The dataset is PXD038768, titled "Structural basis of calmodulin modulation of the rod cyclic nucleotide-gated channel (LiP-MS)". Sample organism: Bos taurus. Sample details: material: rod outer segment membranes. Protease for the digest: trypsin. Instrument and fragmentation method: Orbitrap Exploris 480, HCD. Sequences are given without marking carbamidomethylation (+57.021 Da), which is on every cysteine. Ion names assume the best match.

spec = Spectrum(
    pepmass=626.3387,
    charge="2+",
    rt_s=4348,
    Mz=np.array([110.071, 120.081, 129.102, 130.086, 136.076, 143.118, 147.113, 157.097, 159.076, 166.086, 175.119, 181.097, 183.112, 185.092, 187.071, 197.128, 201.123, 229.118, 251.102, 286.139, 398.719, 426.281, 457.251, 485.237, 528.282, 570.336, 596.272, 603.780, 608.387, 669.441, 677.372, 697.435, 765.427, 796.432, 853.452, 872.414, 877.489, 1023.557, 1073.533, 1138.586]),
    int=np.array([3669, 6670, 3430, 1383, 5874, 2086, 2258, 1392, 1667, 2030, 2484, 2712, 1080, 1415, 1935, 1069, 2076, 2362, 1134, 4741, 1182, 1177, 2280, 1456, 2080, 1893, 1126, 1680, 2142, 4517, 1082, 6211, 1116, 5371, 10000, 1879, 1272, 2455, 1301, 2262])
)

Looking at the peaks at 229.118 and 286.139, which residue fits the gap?
The observed gap, 57.021, agrees with the residue mass of glycine (G), 57.021.

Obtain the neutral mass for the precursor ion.
1250.663 Da. Working: subtract the proton mass 1.00728 from the m/z, then multiply by 2.

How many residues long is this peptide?
The peptide is 13 residues long.

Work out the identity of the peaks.
- 175.119: y1
- 201.123: a2
- 229.118: b2
- 286.139: b3
- 398.719: y8(2+)
- 457.251: y5
- 570.336: y6
- 796.432: y8
- 853.452: y9
- 1023.557: y11
- 1138.586: y12

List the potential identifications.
{"IDGLGPELGAGPR": "99%"}

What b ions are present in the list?
b2 and b3.

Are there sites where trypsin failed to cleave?
It has none.

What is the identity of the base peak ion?
The signal at m/z 853.452 is annotated y9: the last 9 residues (GPELGAGPR), charge 1+.

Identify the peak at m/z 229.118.
m/z 229.118 = b2; the first 2 residues (ID), charge 1+.